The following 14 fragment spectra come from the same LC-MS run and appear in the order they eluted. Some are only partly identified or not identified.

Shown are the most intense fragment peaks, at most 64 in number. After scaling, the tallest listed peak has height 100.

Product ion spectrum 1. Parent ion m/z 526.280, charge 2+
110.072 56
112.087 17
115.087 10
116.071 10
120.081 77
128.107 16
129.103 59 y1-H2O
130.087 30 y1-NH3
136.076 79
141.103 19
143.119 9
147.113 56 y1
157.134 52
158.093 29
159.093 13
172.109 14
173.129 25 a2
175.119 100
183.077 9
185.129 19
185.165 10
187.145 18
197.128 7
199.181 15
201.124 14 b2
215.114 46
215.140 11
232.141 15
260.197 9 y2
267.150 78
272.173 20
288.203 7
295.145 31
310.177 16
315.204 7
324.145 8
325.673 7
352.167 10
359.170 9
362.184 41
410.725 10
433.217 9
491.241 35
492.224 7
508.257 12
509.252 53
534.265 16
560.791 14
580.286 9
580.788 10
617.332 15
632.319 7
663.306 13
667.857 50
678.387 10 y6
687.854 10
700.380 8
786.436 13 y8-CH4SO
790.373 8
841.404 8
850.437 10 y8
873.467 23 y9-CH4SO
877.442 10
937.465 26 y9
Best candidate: ISGDM(ox)ASLLK picked at isotope +1
Reliability: 75%
Competing matches: other - 25%

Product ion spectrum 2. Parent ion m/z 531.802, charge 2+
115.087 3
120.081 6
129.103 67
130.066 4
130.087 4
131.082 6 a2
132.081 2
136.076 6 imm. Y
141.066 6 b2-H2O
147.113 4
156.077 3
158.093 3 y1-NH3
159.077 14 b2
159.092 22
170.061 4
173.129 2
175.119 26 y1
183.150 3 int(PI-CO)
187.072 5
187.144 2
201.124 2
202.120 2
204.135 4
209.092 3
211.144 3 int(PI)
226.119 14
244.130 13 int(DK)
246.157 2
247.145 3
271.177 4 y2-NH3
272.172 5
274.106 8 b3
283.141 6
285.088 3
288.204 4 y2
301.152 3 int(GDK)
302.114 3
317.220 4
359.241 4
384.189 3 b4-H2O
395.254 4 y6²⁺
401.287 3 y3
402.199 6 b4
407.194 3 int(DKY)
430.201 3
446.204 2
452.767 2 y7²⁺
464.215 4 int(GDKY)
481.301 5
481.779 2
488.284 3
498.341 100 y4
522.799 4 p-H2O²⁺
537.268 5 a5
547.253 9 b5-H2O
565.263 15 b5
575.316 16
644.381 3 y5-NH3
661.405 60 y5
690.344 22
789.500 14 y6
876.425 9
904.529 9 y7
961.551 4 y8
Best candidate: TGDKYPILR
Reliability: 99%
Competing matches: n/a
Bonds covered: 8 of 8

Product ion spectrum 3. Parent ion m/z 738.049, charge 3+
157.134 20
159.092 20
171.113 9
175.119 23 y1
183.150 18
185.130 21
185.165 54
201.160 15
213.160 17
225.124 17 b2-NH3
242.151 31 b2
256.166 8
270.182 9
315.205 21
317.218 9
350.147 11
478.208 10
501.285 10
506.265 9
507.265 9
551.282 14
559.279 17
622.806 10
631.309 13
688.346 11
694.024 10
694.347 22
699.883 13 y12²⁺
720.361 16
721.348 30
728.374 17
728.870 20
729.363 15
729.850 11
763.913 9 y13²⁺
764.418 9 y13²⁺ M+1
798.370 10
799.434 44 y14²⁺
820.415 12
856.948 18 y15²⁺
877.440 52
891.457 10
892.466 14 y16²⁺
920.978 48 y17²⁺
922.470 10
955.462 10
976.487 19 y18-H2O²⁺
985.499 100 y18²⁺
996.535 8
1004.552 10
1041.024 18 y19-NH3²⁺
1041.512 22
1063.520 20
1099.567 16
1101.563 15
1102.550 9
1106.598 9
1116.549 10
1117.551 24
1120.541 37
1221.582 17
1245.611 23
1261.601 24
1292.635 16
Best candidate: LQEGADAQFQVQLSGNPRPR picked at isotope +1
Reliability: 90%
Competing matches: n/a
Bonds covered: 8 of 19
Protein's organism: Bombyx mori

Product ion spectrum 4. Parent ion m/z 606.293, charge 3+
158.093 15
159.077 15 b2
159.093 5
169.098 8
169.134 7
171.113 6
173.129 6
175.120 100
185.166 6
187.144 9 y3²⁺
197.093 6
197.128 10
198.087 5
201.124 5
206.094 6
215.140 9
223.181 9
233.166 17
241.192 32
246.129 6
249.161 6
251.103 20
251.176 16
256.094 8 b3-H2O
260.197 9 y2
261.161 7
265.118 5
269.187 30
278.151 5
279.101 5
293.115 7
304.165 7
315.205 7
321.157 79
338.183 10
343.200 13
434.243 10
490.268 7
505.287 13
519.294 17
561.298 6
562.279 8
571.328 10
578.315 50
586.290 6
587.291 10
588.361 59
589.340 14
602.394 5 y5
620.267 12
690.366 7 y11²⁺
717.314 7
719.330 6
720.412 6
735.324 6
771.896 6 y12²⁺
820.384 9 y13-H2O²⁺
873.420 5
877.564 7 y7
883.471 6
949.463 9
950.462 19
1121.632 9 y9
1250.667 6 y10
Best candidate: ASDYEEDEFKQTLIK picked at isotope +1
Reliability: 90%
Competing matches: n/a
Bonds covered: 9 of 14
Protein's organism: Bombyx mori

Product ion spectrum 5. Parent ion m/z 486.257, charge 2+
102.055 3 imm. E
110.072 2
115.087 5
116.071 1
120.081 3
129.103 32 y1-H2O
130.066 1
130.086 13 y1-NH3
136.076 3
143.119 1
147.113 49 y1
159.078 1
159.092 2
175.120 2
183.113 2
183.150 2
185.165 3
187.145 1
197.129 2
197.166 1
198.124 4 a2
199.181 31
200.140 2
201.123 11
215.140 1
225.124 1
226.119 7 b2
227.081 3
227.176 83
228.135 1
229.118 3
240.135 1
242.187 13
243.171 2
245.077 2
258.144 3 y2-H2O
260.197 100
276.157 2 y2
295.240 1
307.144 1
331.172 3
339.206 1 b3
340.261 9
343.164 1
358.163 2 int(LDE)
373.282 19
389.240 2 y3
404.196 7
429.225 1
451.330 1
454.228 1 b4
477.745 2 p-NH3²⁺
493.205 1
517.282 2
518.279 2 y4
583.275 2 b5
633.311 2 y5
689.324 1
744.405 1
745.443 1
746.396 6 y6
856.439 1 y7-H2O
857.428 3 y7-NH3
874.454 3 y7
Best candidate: PQLDELEK
Reliability: 99%
Competing matches: n/a
Bonds covered: 7 of 7
Protein's organism: Bombyx mori

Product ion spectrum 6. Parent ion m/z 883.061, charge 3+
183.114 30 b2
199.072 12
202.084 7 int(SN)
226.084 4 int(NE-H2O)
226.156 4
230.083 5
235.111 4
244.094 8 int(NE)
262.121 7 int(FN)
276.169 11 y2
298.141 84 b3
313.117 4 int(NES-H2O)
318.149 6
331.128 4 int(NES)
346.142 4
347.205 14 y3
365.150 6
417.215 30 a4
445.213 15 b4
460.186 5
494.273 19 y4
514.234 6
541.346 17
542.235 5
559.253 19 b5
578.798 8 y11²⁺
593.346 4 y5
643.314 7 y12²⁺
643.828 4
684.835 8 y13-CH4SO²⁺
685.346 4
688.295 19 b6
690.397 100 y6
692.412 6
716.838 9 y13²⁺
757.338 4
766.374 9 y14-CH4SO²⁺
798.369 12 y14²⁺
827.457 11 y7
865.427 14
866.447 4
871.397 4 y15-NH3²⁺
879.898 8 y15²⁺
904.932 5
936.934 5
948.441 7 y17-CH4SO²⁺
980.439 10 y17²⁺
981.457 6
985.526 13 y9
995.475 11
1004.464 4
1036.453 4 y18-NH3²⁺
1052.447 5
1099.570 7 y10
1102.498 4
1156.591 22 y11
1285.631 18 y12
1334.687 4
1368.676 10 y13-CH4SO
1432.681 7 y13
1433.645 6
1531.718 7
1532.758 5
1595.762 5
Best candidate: (+26)-VGDFNESNYYM(ox)EGNTGHPVFATR
Reliability: 90%
Competing matches: n/a
Bonds covered: 18 of 22
Protein's organism: Bombyx mori

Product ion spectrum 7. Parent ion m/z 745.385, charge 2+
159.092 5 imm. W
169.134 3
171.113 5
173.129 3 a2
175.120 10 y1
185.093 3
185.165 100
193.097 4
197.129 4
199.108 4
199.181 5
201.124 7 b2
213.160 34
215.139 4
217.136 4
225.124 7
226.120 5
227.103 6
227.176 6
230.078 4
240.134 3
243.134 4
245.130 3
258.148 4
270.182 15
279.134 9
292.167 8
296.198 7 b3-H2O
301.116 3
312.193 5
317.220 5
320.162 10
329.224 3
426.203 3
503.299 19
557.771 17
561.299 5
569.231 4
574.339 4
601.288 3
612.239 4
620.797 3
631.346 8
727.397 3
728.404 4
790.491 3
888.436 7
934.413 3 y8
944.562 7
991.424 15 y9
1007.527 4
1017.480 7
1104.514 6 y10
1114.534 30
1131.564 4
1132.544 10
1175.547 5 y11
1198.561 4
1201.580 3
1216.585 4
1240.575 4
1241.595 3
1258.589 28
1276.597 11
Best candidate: VTIAIGGWNEGSER picked at isotope +1
Reliability: 80%
Competing matches: other - 20%

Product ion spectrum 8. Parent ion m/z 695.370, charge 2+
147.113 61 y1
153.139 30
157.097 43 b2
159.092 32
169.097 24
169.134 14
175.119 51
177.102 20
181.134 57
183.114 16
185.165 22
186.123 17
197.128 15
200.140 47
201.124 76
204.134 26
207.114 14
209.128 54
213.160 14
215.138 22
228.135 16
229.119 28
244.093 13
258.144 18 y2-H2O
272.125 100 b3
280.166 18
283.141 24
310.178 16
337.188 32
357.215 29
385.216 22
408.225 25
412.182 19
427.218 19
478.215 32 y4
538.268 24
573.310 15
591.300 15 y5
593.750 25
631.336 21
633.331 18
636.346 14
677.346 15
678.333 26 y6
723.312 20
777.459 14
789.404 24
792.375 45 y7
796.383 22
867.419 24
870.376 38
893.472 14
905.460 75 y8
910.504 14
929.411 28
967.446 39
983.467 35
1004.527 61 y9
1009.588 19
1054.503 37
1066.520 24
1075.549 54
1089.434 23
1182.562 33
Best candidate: GVDIVLNSLSDEK picked at isotope +1
Reliability: 99%
Competing matches: n/a
Bonds covered: 9 of 12
Protein's organism: Bombyx mori

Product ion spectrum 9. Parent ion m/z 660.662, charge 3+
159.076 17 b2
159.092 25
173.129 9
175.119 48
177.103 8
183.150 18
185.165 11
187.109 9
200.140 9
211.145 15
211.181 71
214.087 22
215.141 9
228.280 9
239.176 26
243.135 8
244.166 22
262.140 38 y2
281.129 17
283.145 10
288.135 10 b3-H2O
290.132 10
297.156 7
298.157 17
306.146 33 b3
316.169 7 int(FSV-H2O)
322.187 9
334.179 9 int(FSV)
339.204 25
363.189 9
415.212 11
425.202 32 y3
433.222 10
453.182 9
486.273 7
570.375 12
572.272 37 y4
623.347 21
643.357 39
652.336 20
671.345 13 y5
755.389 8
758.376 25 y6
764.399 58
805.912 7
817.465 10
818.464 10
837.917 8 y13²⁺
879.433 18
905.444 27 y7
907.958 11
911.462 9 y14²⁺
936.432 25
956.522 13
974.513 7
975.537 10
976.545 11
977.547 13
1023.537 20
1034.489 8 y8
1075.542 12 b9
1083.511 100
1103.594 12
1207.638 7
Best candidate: TGFMPK(cam)NLEFSVFYDK
Reliability: 65%
Competing matches: TGFM(cam)PKNLEFSVFYDK - 5%; other - 30%
Localization is not certain.

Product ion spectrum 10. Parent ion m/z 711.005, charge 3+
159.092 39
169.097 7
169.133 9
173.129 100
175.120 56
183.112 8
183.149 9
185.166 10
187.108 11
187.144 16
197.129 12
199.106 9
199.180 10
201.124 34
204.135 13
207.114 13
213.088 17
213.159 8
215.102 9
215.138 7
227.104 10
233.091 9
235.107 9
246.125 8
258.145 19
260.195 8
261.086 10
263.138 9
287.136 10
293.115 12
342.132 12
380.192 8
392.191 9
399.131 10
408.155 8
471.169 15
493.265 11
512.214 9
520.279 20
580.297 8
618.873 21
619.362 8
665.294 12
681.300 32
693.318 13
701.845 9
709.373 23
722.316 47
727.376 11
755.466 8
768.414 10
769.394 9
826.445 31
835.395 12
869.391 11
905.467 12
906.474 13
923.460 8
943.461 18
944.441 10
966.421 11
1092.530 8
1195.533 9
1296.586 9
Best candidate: no reliable match

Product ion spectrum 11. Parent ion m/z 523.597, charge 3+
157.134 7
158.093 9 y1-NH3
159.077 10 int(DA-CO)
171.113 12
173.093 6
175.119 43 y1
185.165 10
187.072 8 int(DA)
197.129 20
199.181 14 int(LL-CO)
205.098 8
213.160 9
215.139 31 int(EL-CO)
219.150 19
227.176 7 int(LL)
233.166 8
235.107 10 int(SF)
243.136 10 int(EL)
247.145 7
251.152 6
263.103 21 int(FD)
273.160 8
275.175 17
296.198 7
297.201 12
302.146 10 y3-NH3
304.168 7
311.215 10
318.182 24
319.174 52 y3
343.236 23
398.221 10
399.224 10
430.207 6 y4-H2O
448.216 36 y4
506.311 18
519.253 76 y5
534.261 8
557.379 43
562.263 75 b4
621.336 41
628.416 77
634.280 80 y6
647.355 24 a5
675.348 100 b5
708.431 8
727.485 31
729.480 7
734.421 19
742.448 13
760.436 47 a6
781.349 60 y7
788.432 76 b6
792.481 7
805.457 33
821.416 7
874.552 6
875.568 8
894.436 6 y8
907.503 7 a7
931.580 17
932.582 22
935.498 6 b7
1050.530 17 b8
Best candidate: (ac)-RSFELLFDAEGSR
Reliability: 70%
Competing matches: other - 30%

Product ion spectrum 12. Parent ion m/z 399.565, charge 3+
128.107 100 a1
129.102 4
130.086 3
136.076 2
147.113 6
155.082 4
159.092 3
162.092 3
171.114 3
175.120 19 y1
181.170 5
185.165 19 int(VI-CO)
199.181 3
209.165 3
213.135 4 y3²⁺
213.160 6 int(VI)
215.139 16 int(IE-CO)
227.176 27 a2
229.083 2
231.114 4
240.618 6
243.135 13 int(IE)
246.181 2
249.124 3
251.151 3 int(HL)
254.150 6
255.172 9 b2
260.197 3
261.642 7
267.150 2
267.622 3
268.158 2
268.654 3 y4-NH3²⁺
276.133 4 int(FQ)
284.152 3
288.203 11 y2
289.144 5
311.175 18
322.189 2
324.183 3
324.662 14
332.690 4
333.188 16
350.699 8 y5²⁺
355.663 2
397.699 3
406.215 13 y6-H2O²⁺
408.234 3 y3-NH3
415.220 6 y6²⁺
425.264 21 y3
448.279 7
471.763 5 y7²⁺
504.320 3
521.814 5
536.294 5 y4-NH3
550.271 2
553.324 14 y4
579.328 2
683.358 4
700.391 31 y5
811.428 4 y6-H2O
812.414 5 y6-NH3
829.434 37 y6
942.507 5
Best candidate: (ac)-LVIEFQHLR
Reliability: 85%
Competing matches: other - 15%
Bonds covered: 7 of 8
Protein's organism: Bombyx mori

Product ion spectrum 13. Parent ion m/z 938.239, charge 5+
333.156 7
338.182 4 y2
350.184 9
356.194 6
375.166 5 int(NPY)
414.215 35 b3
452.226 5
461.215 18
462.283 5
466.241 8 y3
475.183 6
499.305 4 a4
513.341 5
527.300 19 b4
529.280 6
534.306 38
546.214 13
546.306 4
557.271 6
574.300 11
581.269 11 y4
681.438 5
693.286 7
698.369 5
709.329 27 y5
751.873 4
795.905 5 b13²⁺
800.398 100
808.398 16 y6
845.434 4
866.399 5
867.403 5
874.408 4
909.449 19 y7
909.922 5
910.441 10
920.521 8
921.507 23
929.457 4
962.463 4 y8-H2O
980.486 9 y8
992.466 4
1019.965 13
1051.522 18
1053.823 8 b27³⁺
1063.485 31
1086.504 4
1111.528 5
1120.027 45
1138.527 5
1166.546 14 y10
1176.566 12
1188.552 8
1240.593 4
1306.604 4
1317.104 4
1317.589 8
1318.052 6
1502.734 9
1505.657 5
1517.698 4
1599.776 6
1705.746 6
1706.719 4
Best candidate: YIHIPNPYIHIDNPYDGGFGPYAHDYEPYVGEATVQDQYR picked at isotope +3
Reliability: 85%
Competing matches: other - 15%
Bonds covered: 12 of 39

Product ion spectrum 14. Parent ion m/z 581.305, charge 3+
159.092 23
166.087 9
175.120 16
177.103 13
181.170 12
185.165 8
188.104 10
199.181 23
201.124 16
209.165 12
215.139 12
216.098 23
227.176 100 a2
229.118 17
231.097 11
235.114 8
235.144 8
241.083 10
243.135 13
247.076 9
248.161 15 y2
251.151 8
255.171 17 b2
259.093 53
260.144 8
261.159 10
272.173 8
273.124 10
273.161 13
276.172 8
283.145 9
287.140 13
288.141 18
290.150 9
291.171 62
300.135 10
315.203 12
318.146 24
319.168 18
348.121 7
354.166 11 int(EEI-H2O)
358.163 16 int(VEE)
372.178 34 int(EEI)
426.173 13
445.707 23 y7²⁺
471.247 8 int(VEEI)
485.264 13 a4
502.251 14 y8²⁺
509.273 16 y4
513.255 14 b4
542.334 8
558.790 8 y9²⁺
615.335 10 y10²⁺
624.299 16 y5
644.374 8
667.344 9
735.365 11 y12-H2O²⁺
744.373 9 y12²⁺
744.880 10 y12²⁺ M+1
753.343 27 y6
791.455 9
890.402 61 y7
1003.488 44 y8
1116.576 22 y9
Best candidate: (ac)-LVEEIIIHEDFNTK
Reliability: 75%
Competing matches: other - 25%

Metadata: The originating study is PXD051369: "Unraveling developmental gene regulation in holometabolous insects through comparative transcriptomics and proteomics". The sample material stems from Bombyx mori. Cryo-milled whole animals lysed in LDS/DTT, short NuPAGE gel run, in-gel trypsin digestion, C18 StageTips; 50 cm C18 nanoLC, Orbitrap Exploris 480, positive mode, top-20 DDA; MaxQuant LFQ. Conditions of this sample: material: whole animal; time: pupa, day 3 post-pupation; stage: pupa. The digestion used trypsin. Note that the data were acquired on Orbitrap Exploris 480 with HCD fragmentation.